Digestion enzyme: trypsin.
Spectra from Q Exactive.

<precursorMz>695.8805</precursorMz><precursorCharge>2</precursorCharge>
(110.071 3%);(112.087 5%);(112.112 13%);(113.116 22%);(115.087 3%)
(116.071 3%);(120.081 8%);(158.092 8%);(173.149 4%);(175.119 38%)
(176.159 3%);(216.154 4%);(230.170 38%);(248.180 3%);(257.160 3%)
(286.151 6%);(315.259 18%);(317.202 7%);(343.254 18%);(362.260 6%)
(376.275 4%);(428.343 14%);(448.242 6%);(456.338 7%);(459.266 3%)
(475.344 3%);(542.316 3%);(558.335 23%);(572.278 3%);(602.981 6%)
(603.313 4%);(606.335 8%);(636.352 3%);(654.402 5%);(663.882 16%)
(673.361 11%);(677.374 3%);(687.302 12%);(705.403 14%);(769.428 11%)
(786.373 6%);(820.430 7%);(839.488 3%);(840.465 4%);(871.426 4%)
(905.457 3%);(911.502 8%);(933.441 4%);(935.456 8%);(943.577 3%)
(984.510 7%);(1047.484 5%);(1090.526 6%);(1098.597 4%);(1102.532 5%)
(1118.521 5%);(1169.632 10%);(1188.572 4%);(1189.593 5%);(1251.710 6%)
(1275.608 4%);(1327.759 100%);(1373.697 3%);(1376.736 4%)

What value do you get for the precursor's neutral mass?
It is 1389.746 Da, since (m/z − 1.00728) × 2 gives that value.

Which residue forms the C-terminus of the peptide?
Arginine, written R.

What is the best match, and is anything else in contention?
(tmt)-IIM(ox)DDAAIQR [99%]

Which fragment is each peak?
175.12 = y1, 230.17 = intact tag, 558.34 = y5, 343.25 = b1, 315.26 = a1, 663.88 = precursor-CH4SO++, 428.34 = a2, 769.43 = b5-CH4SO, 673.36 = y6, 911.50 = b7-CH4SO, 158.09 = y1-NH3, 456.34 = b2, 984.51 = y9-CH4SO, 286.15 = y2-NH3, 654.40 = b4-CH4SO, 112.09 = imm R-NH3, 871.43 = y8-CH4SO, 840.47 = b6-CH4SO

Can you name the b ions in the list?
b1 and b2.

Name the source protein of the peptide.
Bifunctional protein PyrR (pyrR, P65943), residues 5 to 14.

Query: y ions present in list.
y1, y5 and y6.